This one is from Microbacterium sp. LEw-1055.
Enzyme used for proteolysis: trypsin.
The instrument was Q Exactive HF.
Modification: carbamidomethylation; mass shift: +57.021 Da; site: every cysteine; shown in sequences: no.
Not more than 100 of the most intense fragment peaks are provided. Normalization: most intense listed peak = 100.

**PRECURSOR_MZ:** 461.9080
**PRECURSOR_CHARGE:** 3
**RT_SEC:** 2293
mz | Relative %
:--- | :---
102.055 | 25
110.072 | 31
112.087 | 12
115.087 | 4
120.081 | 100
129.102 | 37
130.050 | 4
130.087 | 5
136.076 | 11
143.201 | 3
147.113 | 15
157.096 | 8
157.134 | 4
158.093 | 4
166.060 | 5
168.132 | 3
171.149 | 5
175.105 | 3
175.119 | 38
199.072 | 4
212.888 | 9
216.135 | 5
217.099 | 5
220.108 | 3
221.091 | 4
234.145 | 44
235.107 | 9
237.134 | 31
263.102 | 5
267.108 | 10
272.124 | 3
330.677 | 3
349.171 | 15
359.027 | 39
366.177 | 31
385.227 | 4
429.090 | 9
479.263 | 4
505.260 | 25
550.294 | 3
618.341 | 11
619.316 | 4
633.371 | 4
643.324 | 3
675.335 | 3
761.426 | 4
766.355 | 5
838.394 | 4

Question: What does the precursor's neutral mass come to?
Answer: Result 1382.702 Da; calc: (m/z − 1.00728) × 3.

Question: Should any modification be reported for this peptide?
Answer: No modification to report.

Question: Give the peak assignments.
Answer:
| m/z | ion |
|---|---|
| 147.113 | y(1) +K |
| 234.145 | y(2) +S |
| 349.171 | y(3) +D |
| 505.260 | y(5) +GV |
| 618.341 | y(6) +L |
| 237.134 | b(2) +VH |
| 366.177 | b(3) +E |
| 479.263 | b(4) +I |
| 550.294 | b(5) +A |
| 129.102 | y(1)-H2O |
| 130.087 | y(1)-NH3 |
| 216.135 | y(2)-H2O |
| 272.124 | int(GVD) |
| 102.055 | immonium E |
| 110.072 | immonium H |

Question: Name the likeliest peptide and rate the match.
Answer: VHEIASELGVDSK
P(correct): 99%
Alternatives: none

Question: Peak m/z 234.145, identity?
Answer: The identity of the m/z 234.145 peak is y(2): the last 2 residues (SK), charge 1+.